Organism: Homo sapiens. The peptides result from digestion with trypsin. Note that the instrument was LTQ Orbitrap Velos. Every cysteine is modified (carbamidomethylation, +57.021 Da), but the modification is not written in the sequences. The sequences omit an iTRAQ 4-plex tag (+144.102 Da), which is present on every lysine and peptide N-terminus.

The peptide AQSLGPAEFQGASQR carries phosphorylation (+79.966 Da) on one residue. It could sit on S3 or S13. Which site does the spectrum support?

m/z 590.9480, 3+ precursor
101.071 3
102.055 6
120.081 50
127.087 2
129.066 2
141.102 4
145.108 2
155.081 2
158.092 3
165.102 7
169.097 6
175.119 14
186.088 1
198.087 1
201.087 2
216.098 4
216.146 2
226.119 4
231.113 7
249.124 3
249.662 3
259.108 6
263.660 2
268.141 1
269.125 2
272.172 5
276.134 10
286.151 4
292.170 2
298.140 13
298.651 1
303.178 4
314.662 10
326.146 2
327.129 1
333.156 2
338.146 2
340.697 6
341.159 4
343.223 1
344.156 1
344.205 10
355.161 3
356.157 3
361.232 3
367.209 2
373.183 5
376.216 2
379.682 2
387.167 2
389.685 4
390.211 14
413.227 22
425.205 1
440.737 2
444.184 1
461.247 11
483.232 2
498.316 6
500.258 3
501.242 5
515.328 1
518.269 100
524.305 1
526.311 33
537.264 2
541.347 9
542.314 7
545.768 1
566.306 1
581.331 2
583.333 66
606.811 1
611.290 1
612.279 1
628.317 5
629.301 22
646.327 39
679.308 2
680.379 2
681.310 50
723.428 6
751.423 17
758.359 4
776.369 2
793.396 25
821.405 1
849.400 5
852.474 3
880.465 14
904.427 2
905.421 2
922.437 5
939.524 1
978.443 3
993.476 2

The peptide is AQS[Phospho]LGPAEFQGASQR, with the modification on S3. A modification at S3 accounts for y5 at 518.269, y6 at 646.327 and b5 at 681.310, whereas one at S13 does not.

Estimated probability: 0.99
Explained peaks:
101.071: immonium Q
102.055: immonium E
120.081: immonium F
127.087: internal-GP-CO
129.066: internal-GA
141.102: internal-PA-CO
145.108: whole tag
155.081: internal-GP
158.092: y1-NH3
169.097: internal-PA
175.119: y1
186.088: internal-QG
198.087: internal-SQ-H2O
201.087: internal-AE
216.098: internal-SQ
216.146: b1
226.119: internal-GPA
276.134: internal-FQ
286.151: y2-NH3
298.140: internal-PAE
303.178: y2
314.662: y6-H2O++
333.156: internal-FQG
344.156: internal-QGAS
344.205: b2
355.161: internal-GPAE
373.183: y3-NH3
390.211: y3
413.227: b3-H3PO4
461.247: y4
500.258: y5-H2O
501.242: y5-NH3
518.269: y5
526.311: b4-H3PO4
545.768: y10++
583.333: b5-H3PO4
628.317: y6-H2O
629.301: y6-NH3
646.327: y6
680.379: b6-H3PO4
681.310: b5
751.423: b7-H3PO4
776.369: y7-NH3
793.396: y7
821.405: a7
849.400: b7
880.465: b8-H3PO4
904.427: y8-H2O
905.421: y8-H2O M+1
922.437: y8
978.443: b8
993.476: y9